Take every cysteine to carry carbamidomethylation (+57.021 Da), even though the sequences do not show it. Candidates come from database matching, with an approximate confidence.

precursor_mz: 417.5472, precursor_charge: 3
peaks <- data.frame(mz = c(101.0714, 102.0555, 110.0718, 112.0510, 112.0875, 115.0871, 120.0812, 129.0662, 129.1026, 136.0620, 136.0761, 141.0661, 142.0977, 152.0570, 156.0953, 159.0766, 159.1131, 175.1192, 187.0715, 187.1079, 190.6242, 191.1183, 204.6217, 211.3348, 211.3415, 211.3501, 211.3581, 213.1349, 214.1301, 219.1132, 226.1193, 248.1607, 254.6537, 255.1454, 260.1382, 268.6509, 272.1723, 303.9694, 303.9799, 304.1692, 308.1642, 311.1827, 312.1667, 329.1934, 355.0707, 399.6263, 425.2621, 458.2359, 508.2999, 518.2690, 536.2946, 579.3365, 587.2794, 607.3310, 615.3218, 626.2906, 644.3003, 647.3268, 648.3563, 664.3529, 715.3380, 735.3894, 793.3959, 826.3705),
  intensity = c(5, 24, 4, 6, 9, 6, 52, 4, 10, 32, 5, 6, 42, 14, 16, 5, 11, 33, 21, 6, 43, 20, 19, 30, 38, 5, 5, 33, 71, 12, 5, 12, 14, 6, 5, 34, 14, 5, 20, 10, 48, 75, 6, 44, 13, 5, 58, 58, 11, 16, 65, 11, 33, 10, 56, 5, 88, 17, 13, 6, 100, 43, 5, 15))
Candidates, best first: {"RGPPQAGEEGPR": "99%"}
Modified residues: none | Molecular formula: C51H83N19O18 | Error: +2.7 ppm | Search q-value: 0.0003 | Measured neutral mass: 1249.620 Da | Residues the ladder does not order: R1-G2
Fragment assignments:
101.0714  imm. Q
102.0555  imm. E
112.0875  imm. R-17
129.0662  internal AG
156.0953  b3^2
159.0766  internal GE-28
175.1192  y1
187.0715  internal GE
204.6217  b4^2
214.1301  b2
226.1193  internal PQ
255.1454  y2-17
260.1382  b5-17^2
268.6509  b5^2
272.1723  y2
304.1692  b6^2
311.1827  b3
312.1667  y3-17
329.1934  y3
458.2359  y4
508.2999  a5
536.2946  b5
579.3365  a6
587.2794  y5
607.3310  b6
626.2906  y6-18
644.3003  y6
647.3268  b7-17
664.3529  b7
715.3380  y7
793.3959  b8
826.3705  y8-17

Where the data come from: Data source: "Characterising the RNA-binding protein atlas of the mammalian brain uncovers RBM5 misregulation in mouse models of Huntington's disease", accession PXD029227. This one is from Mus musculus. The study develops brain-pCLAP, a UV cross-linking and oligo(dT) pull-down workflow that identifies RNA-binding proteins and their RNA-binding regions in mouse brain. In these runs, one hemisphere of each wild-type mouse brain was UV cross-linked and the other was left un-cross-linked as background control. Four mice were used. The enzyme used for digestion was trypsin. Dissociation method: HCD.